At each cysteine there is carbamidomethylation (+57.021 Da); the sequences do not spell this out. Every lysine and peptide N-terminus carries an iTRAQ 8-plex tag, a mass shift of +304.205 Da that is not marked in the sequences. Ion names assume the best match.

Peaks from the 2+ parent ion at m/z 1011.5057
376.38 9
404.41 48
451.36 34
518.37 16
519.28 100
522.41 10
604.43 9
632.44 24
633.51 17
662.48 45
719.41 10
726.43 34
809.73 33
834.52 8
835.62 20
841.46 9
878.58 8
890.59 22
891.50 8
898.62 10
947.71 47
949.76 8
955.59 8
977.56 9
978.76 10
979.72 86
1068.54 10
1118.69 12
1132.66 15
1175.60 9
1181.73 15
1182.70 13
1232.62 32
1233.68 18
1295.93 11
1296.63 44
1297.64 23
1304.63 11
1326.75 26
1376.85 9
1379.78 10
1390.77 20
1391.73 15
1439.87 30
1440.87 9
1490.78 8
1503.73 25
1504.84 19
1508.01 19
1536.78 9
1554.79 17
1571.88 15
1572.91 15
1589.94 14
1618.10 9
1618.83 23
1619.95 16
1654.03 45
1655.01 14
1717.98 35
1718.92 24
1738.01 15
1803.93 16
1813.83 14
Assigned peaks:
- a1, 376.38
- b1, 404.41
- y1, 451.36
- b2, 519.28
- y2, 522.41
- a3, 604.43
- b3, 632.44
- b4, 719.41
- y4, 726.43
- y13++, 809.73
- y5, 841.46
- b6, 890.59
- b6 M+1, 891.50
- y6, 898.62
- a7, 949.76
- b7, 977.56
- y8, 1132.66
- b9, 1181.73
- b9 M+1, 1182.70
- b10, 1296.63
- b10 M+1, 1297.64
- y11, 1390.77
- y11 M+1, 1391.73
- y12, 1503.73
- y12 M+1, 1504.84
- b13-NH3, 1554.79
- b13, 1571.88
- b13 M+1, 1572.91
- y13, 1618.83
- y13 M+1, 1619.95
Putative IDs:
* VDISGNSM[Oxidation]GDM[Oxidation]GAK (prob. 0.99)
Modifications: oxidation on M8 and oxidation on M11; Cleavages seen: 11 of 13; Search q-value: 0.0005; Observed mass: 2020.997 Da; Residues whose order the peaks leave open: G5-N6, M11-G12

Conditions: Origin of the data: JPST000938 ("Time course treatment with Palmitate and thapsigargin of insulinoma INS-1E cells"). The sample was prepared from Rattus rattus. Conditions of this sample: material: INS-1E insulinoma cells; strain: INS-1E. Proteins were cut into peptides with trypsin. The measurements used LTQ Orbitrap Velos as the mass spectrometer and CID for fragmentation. The fragment scans are low resolution (about ±0.5 m/z).